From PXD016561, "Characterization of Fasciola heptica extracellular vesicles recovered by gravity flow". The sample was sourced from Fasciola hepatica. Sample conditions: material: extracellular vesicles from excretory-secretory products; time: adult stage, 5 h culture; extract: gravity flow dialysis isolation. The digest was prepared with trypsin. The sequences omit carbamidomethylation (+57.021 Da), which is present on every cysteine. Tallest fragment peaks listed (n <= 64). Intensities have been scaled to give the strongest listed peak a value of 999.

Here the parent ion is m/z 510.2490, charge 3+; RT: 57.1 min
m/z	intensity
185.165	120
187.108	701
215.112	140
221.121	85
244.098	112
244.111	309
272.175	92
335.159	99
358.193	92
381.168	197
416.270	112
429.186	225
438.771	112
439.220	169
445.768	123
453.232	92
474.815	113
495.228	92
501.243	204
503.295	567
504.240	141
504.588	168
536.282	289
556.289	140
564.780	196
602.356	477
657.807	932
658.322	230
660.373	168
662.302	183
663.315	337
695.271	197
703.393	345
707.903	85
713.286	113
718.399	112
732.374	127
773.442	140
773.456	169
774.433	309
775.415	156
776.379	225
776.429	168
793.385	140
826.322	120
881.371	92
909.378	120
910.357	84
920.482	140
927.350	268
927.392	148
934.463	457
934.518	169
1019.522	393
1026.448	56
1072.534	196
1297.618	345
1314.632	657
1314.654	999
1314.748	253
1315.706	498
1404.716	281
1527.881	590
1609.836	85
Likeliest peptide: DVWGHCATVSQIR - 99%
Elemental formula: C65H101N21O20S
Calculated mass: 1527.7252 Da
Precursor error: -0.0 ppm
Matched intensity: 31%
Bonds covered: 8 of 12
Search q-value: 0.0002
Species: Fasciola hepatica
Observed mass: 1527.725 Da
Stretches of unproven order: D1-V2, S10-R13
Interpreted peaks:
185.165	120	?
187.108	701	a2
215.112	140	?
221.121	85	?
244.098	112	?
244.111	309	?
272.175	92	?
335.159	99	?
358.193	92	?
381.168	197	WGH internal
416.270	112	?
429.186	225	?
438.771	112	?
439.220	169	?
445.768	123	?
453.232	92	?
474.815	113	?
495.228	92	?
501.243	204	?
503.295	567	y4
504.240	141	parent-H2O^3+
504.588	168	?
536.282	289	y9^2+
556.289	140	?
564.780	196	y10^2+
602.356	477	y5
657.807	932	?
658.322	230	?
660.373	168	?
662.302	183	?
663.315	337	?
695.271	197	?
703.393	345	?
707.903	85	?
713.286	113	?
718.399	112	?
732.374	127	?
773.442	140	?
773.456	169	?
774.433	309	y7
775.415	156	?
776.379	225	?
776.429	168	?
793.385	140	?
826.322	120	b7
881.371	92	?
909.378	120	b8-H2O
910.357	84	?
920.482	140	?
927.350	268	?
927.392	148	b8
934.463	457	y8
934.518	169	?
1019.522	393	?
1026.448	56	b9
1072.534	196	?
1297.618	345	y11-NH3
1314.632	657	y11
1314.654	999	?
1314.748	253	?
1315.706	498	?
1404.716	281	?
1527.881	590	?
1609.836	85	?